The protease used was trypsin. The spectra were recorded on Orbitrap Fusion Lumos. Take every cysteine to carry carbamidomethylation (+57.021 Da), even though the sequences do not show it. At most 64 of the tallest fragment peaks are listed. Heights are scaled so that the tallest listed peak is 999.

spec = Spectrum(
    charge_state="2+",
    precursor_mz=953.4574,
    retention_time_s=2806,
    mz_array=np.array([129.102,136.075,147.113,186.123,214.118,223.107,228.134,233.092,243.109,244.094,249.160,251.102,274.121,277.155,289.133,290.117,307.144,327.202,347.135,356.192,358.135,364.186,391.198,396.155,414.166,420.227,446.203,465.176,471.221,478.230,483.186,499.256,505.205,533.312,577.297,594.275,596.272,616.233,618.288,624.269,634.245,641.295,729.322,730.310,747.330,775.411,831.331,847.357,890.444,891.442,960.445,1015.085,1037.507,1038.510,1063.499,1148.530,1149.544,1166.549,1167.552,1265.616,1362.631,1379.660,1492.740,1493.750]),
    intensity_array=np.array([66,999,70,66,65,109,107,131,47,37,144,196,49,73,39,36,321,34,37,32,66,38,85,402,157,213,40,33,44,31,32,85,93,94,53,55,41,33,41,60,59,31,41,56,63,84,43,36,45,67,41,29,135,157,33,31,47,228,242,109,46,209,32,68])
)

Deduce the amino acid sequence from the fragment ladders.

For the precursor at m/z 953.4574 in charge state 2+, the neutral mass is 1904.900 Da.

Starting from water plus a proton (19.018), the y series reads from the C-terminus:
y1 147.113: +128.095 = K
y2 307.144: +160.031 = C(+57.02)
y3 420.227: +113.083 = L/I
y4 533.312: +113.085 = L/I
y6 775.411: +242.099 = possibly N + Q (order not shown)
y7 890.444: +115.033 = D
y8 1037.507: +147.063 = F
y9 1166.549: +129.042 = E
y10 1265.616: +99.067 = V
y11 1379.660: +114.044 = N
y12 1492.740: +113.080 = L/I
From the final y ion to the full peptide (MH+): 413.17 = an unresolved gap

b ladder (N-terminus first), start = proton (1.007):
b2 251.102: +250.095 = possibly S + Y (order not shown)
b3 414.166: +163.064 = Y
b5 641.295: +227.129 = possibly A + R, or L/I + N, or Q + V (order not shown)

Result: (250.095 Da)YLNVEFD(242.099 Da)LLCK, incomplete where a mass is shown. L is written for L/I.

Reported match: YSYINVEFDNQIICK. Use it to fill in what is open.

YS accounts for the 250.095 gap (calc. 250.095).
NQ accounts for the 242.099 gap (calc. 242.102).
Peptide mass: 1904.898 Da (calculated).

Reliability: 99%
Assignments: 136.075 [Y immonium] | 396.155 [b3-H2O] | 307.144 [y2] | 1167.552 [y9 M+1] | 1166.549 [y9] | 420.227 [y3] | 1379.660 [y11] | 251.102 [b2] | 414.166 [b3] | 1038.510 [y8 M+1] | 249.160 [int(YI-CO)] | 1037.507 [y8] | 233.092 [b2-H2O] | 223.107 [a2] | 1265.616 [y10] | 228.134 [int(IN)] | 533.312 [y4] | 505.205 [int(FDNQ)] | 391.198 [int(YIN)] | 775.411 [y6] | 277.155 [int(YI)] | 147.113 [y1] | 129.102 [y1-H2O] | 186.123 [int(NV-CO)] | 358.135 [int(DNQ)] | 214.118 [int(NV)] | 624.269 [b5-NH3] | 274.121 [int(IC)] | 243.109 [int(NQ)] | 1362.631 [y11-NH3] | 890.444 [y7] | 471.221 [int(DNQI)] | 289.133 [y2-H2O] | 364.186 [int(SYI)] | 290.117 [y2-NH3] | 327.202 [int(INV)] | 356.192 [int(NQI)] | 1492.740 [y12] | 478.230 [int(SYIN)] | 1148.530 [y9-H2O] | 641.295 [b5]